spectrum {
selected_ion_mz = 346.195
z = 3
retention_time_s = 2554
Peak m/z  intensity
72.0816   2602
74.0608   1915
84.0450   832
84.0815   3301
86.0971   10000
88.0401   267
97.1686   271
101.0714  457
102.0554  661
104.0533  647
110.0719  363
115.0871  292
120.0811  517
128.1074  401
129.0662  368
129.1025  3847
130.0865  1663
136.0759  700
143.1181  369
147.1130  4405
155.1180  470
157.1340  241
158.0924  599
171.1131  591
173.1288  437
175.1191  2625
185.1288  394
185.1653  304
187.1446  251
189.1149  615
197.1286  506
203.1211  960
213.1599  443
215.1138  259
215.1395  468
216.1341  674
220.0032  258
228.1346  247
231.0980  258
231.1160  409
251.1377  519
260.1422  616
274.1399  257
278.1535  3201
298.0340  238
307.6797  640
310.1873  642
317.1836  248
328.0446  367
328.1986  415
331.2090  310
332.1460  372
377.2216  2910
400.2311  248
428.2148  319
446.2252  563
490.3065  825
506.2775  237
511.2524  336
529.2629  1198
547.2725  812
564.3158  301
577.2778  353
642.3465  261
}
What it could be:
#1 SKTETLVMK 99%
Modified residues: none; Bond coverage: 7 of 8; Source protein: 205 kDa microtubule-associated protein (Map205, P23226); Position in protein: 817-825; Taxon: Drosophila melanogaster; Precursor neutral mass: 1035.563 Da
Explained peaks: [(72.0816, "immonium V"), (74.0608, "y1(2+)"), (84.0450, "immonium E-H2O"), (84.0815, "immonium K-NH3"), (86.0971, "immonium L/I"), (102.0554, "immonium E"), (104.0533, "immonium M"), (129.1025, "y1-H2O"), (130.0865, "y1-NH3"), (147.1130, "y1"), (185.1653, "int. LV-CO"), (187.1446, "int. TL-CO"), (189.1149, "y3(2+)"), (197.1286, "int. TL-H2O"), (203.1211, "int. VM-CO"), (213.1599, "int. LV"), (215.1395, "int. TL"), (216.1341, "b2"), (231.0980, "int. TE"), (231.1160, "int. VM"), (260.1422, "y2-H2O"), (274.1399, "b5(2+)"), (278.1535, "y2"), (317.1836, "b3"), (332.1460, "int. TET"), (377.2216, "y3"), (428.2148, "b4-H2O"), (446.2252, "b4"), (490.3065, "y4"), (529.2629, "b5-H2O"), (547.2725, "b5"), (642.3465, "b6-H2O")]

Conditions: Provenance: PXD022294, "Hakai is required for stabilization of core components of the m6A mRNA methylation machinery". The sample under study is from Drosophila melanogaster. Enzyme: trypsin. Instrument: Q Exactive Plus (fragmentation by HCD).